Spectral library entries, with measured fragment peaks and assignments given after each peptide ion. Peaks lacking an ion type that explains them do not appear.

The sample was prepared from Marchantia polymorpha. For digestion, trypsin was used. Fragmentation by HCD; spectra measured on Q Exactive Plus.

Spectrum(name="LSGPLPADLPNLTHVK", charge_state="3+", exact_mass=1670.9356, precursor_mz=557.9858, x=np.array([110.07,129.10,130.09,147.11,173.13,183.11,201.12,242.11,268.16,284.12,327.20,355.20,383.24,397.21,404.74,440.29,468.28,484.29,563.29,597.37,602.84,711.41,751.40,808.46,921.55,1036.58,1107.61,1204.67]), intensity=np.array([122,293,212,273,437,139,329,324,130,620,240,140,126,214,454,137,128,132,103,111,915,201,161,1000,172,167,120,544]), label=["imm(H)","y1-H2O","y1-NH3","y1","a2","b2-H2O","b2","int(SGP)","int(GPL)","int(PAD)","a4","b4","y3","int(LPAD)","y7++","a5","b5","y4","int(PNLTH)","y5","y11++","y6","b8","y7","y8","y9","y10","y11"])
Match probability: 0.99

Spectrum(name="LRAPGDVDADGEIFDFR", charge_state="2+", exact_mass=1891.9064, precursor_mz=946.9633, x=np.array([120.08,175.12,253.17,270.19,305.16,322.19,341.23,610.33,697.36,776.85,824.42,883.43,937.95,938.45,1010.49,1049.51,1069.49,1196.55,1283.59,1552.68,1571.73,1623.72]), intensity=np.array([113,182,80,73,30,1000,57,355,46,48,184,305,44,82,255,59,164,94,197,43,387,39]), label=["imm(F)","y1","b2-NH3","b2","y2-NH3","y2","b3","b6","y5","y14++","b8","y7","prec-H2O++","prec-NH3++","b10","b11-H2O","y9","b12","y11","y14","b15","y15"])
Match probability: 0.99

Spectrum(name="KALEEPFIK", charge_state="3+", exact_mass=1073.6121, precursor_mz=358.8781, x=np.array([102.06,120.08,129.10,130.09,147.11,200.14,213.12,252.66,260.20,295.21,313.22,407.27,424.25,442.27,504.32,571.31,615.35]), intensity=np.array([1000,461,922,369,722,158,138,480,446,162,292,312,292,336,552,130,119]), label=["imm(E)","imm(F)","y1-H2O","y1-NH3","y1","b2","b4-NH3++","y4++","y2","b3-H2O","b3","y3","b4-H2O","b4","y4","b5","y5-H2O"])
Match probability: 0.99